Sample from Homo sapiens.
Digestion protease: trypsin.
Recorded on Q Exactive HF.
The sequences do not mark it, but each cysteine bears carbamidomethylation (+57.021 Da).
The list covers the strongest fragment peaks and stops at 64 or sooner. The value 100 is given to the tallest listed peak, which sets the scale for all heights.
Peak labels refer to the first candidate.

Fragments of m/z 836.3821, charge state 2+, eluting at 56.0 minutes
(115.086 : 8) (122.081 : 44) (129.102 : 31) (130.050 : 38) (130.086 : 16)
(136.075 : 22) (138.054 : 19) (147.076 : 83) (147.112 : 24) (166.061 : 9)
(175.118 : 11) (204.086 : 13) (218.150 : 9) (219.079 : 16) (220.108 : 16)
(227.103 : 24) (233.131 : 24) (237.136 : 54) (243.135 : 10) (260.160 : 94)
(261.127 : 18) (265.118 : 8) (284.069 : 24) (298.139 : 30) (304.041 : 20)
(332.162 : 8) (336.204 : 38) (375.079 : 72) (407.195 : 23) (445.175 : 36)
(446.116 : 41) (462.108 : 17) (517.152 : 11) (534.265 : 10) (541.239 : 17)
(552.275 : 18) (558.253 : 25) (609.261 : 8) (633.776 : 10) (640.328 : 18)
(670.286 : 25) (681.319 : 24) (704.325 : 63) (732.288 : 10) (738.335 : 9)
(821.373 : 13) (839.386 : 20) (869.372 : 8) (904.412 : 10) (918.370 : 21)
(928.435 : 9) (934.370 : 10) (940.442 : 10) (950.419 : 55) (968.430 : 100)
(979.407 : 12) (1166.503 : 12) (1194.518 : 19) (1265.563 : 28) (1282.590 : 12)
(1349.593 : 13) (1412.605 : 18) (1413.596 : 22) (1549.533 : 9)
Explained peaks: 130.05 (y1-17), 147.08 (y1), 219.08 (int(AM[Oxidation])), 227.10 (int(EP)), 233.13 (int(M[Oxidation]L-28)), 237.14 (b2), 243.14 (y2-17), 260.16 (y2), 261.13 (int(M[Oxidation]L)), 298.14 (int(PEA)), 332.16 (int(AM[Oxidation]L)), 336.20 (b3), 407.20 (y3), 445.18 (int(PEAM[Oxidation])), 534.27 (b5-18), 552.28 (b5), 640.33 (y6-64), 681.32 (b6), 704.33 (y6), 738.34 (b7), 821.37 (b8-18), 839.39 (b8), 950.42 (b9-18), 968.43 (b9), 1194.52 (b11), 1265.56 (b12), 1412.61 (b13)
Sequences that fit:
1) VHVSEEGTEPEAM[Oxidation]LQ (99%)
PTMs: oxidation on M13 | Formula: C69H110N18O28S | Monoisotopic mass: 1670.7458 Da | Mass error: +2.3 ppm | Intensity explained: 58% | Cleavages seen: 11 of 14 | Protein match: Gelsolin (GSN, P06396) | Position in protein: 258-272 | Measured neutral mass: 1670.750 Da | Specificity: one end was not made by the enzyme